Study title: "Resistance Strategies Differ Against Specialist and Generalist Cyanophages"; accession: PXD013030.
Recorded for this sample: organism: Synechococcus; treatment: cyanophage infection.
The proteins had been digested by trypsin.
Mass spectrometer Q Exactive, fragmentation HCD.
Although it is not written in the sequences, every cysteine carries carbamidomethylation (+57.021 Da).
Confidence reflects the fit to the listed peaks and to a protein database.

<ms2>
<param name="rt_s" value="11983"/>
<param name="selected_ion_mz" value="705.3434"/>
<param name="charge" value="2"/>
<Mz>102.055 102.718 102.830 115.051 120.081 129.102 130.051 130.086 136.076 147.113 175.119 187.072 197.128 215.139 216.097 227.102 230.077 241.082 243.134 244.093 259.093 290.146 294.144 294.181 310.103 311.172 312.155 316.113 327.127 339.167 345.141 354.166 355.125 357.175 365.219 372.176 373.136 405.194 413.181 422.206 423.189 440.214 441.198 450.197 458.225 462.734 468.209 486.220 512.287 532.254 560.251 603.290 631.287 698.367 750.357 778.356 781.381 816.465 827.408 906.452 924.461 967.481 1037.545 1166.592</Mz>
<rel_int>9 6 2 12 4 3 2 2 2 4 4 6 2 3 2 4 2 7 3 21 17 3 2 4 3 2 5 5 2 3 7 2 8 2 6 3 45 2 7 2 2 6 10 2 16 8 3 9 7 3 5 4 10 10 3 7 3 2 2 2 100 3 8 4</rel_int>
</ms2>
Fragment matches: 102.055 imm. E; 115.051 b2; 120.081 imm. F; 129.102 y1-H2O; 130.086 y1-NH3; 147.113 y1; 187.072 internal GE; 215.139 internal EI-CO; 216.097 a3; 227.102 internal PE; 241.082 internal EE-H2O; 243.134 internal EI; 244.093 b3; 259.093 internal EE; 294.181 y2; 316.113 internal GEE; 345.141 a4; 354.166 internal EEI-H2O; 355.125 b4-H2O; 365.219 y3; 372.176 internal EEI; 373.136 b4; 405.194 internal WFA; 413.181 internal PEW; 458.225 a5; 462.734 y7 2+; 468.209 b5-H2O; 486.220 b5; 512.287 y4; 560.251 internal PEWF; 631.287 internal PEWFA; 698.367 y5; 778.356 internal PEWFAF; 827.408 y6; 906.452 y7-H2O; 924.461 y7; 1037.545 y8; 1166.592 y9
Possible sequences:
- GGEEIPEWFAFK: 99%
Modifications: none; Precursor mass error: +4.2 ppm; Bond coverage: 10 of 11; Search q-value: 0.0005; Measured neutral mass: 1408.672 Da; Order not fixed by the main ion series: none